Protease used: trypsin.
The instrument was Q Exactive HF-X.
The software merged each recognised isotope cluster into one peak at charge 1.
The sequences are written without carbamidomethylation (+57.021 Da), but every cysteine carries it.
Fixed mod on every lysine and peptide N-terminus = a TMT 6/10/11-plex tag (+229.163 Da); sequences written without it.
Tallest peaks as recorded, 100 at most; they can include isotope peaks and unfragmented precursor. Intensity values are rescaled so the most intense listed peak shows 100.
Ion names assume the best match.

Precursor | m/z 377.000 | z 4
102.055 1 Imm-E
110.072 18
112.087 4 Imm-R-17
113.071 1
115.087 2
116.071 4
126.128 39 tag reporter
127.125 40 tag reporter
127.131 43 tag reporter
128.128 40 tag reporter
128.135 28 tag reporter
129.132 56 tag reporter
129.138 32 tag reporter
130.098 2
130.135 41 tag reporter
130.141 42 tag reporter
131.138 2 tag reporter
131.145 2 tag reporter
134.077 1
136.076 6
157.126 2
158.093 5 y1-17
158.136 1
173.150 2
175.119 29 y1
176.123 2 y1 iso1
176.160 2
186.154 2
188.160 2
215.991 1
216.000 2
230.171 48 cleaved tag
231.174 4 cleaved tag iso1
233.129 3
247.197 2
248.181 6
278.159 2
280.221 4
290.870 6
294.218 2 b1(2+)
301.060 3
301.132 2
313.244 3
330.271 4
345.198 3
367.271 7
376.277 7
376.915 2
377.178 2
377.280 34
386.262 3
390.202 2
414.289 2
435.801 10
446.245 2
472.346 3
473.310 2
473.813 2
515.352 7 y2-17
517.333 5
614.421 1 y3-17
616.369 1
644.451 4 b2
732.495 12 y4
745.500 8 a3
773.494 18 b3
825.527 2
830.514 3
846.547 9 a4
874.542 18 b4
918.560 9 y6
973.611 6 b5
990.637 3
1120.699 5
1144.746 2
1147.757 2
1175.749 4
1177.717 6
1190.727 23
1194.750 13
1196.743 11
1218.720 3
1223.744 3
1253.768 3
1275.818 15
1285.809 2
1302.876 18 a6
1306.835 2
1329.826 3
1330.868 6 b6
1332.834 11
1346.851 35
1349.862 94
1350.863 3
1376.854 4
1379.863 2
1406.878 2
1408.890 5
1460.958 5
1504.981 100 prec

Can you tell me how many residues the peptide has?
Peptide length = 7 residues.

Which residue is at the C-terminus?
R, that is, arginine.

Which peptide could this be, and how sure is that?
1. KGETVKR, 0.99